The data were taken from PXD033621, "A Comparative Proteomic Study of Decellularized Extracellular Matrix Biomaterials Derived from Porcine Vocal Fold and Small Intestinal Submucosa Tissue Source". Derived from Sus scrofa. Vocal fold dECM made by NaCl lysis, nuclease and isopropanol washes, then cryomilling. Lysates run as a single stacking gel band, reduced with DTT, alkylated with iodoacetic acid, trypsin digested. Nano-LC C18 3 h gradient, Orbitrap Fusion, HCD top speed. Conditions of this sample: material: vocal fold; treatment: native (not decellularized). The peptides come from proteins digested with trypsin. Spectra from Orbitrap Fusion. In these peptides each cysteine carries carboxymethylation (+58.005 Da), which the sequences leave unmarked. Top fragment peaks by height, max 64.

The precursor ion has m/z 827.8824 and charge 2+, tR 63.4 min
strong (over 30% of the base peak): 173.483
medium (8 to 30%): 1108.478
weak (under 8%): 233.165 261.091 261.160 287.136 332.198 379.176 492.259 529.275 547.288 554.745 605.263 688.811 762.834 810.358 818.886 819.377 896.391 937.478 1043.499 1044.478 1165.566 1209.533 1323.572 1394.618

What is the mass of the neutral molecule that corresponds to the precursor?
1653.750 Da, found by subtracting 1.00728 from the m/z and multiplying the difference by 2.

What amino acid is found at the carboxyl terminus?
Residue: arginine (R).

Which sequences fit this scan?
IFANTPDSGCVLGM[Oxidation]R
Probability correct: 99%
Close rivals: nothing close

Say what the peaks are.
- a2, 233.17
- b2, 261.16
- int ANT, 287.14
- b3, 332.20
- y3, 379.18
- y4, 492.26
- b5-H2O, 529.28
- b5, 547.29
- y10++, 554.75
- y11++, 605.26
- y13-H2O++, 688.81
- y14-NH3++, 762.83
- precursor-H2O++, 818.89
- precursor-NH3++, 819.38
- y8, 896.39
- y10-CH4SO, 1044.48
- y10, 1108.48
- y11, 1209.53
- y12, 1323.57
- y13, 1394.62

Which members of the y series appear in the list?
y3, y4, y8, y10, y11, y12 and y13.

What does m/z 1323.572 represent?
Assignment for m/z 1323.572: y12, i.e. the last 12 residues (NTPDSGCVLGMR), charge 1+.